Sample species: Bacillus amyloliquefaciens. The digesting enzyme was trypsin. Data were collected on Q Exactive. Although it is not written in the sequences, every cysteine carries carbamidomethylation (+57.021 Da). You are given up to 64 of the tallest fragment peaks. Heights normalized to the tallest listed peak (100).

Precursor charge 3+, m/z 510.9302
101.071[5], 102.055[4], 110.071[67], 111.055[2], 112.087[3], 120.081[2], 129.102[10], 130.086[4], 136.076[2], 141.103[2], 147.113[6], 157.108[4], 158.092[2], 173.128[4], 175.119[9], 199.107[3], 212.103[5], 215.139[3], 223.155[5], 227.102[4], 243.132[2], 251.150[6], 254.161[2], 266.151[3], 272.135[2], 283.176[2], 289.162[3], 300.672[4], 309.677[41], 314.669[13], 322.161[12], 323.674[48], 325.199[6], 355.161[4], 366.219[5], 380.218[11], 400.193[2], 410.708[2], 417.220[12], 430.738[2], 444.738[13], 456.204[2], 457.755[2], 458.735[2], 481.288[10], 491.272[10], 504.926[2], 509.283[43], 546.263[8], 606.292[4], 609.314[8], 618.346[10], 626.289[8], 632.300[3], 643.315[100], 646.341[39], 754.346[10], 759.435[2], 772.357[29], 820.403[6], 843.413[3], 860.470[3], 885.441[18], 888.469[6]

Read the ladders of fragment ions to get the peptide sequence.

Taking the precursor at m/z 510.9302 with its charge of 3+, we get a neutral mass of 1529.769 Da.

Beginning at water plus a proton (19.018), read the y ions from the C-terminus:
y1 175.119: +156.101 = R
y2 289.162: +114.043 = N
y3 417.220: +128.058 = Q
y4 546.263: +129.043 = E
y5 643.315: +97.052 = P
y6 772.357: +129.042 = E
y7 885.441: +113.084 = L/I
Intact peptide (MH+) less the final y ion: 645.34 = an unread stretch

From the N-terminus, the b series, with one proton (1.007) as its origin:
b2 254.161: +253.154 = possibly P + R (order not shown)
b3 325.199: +71.038 = A
b5 509.283: +184.084 = possibly P + S (order not shown)
b6 646.341: +137.058 = H
b8 888.469: +242.128 = possibly E + L/I, or K + N (order not shown)

Putting the steps together: <253.154>A<184.084>HLEPEQNR. This is not a full sequence. Mass does not tell L from I, so L stands for either.

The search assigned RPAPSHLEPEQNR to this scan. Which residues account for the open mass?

253.154 = RP (calculated 253.154)
184.084 = PS (calculated 184.085)
Calculated mass 1529.770 Da; observed 1529.769 Da.

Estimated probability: 99%
Annotation:
101.071,imm(Q)
102.055,imm(E)
110.071,imm(H)
112.087,imm(R-NH3)
157.108,y1-H2O
158.092,y1-NH3
175.119,y1
199.107,internal EP-CO
215.139,internal LE-CO
223.155,internal HL-CO
227.102,internal EP
243.132,internal LE
251.150,internal HL
254.161,b2
266.151,internal PAP
272.135,y2-NH3
289.162,y2
314.669,b6-H2O^2+
322.161,y5^2+
323.674,b6^2+
325.199,b3
355.161,internal PEQ
380.218,b7^2+
400.193,y3-NH3
417.220,y3
444.738,b8^2+
481.288,a5
491.272,b5-H2O
504.926,prec-H2O^3+
509.283,b5
546.263,y4
618.346,a6
626.289,y5-NH3
643.315,y5
646.341,b6
754.346,y6-H2O
772.357,y6
860.470,a8
885.441,y7
888.469,b8